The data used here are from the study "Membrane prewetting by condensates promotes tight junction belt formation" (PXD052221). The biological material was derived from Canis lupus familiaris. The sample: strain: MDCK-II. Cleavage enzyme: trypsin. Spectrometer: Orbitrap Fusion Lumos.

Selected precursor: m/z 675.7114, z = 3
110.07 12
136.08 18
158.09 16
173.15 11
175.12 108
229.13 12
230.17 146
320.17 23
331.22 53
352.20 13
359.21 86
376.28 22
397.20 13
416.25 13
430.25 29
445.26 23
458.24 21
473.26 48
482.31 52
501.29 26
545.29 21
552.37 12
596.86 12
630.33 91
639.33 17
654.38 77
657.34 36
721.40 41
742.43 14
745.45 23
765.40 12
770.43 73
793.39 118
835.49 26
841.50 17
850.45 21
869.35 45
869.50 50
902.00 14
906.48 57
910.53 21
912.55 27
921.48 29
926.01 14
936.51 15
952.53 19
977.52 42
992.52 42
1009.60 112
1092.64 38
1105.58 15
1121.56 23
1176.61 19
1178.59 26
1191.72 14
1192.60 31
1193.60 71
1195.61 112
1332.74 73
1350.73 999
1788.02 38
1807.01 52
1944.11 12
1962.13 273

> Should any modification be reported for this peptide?
Yes; a TMT 6/10/11-plex tag on the N-terminus, oxidation on M7 and a TMT 6/10/11-plex tag on K10.

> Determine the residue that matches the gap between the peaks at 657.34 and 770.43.
The residue matching the gap of 113.09 is leucine or isoleucine (L/I), residue mass 113.08.

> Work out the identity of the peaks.
175.12 is y1 | 458.24 is y4 | 912.55 is y6 | 1009.60 is y7 | 359.21 is b1 | 473.26 is b2 | 657.34 is b4 | 770.43 is b5 | 869.50 is b6 | 926.01 is b13++ | 158.09 is y1-NH3 | 1092.64 is y8-CH4SO | 1191.72 is y9-CH4SO | 639.33 is b4-H2O | 952.53 is b7-CH4SO | 1193.60 is b9-NH3 | 331.22 is a1 | 445.26 is a2 | 742.43 is a5 | 841.50 is a6 | 654.38 is precursor-CH4SO+++ | 552.37 is int. PPK[+229.1629] | 835.49 is int. PPK[+229.1629]PAD | 230.17 is tag ion

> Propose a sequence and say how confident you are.
[+229.1629]-ENPSLVM[+15.9949]PPK[+229.1629]PADR
Confidence: secure

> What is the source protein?
Protein flightless-1 homolog (FLII, A0A8C0LY67), residues 372 to 385.

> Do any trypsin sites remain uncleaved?
Zero.

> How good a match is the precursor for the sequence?
The calculated m/z is 675.7116, so the error is -0.3 ppm.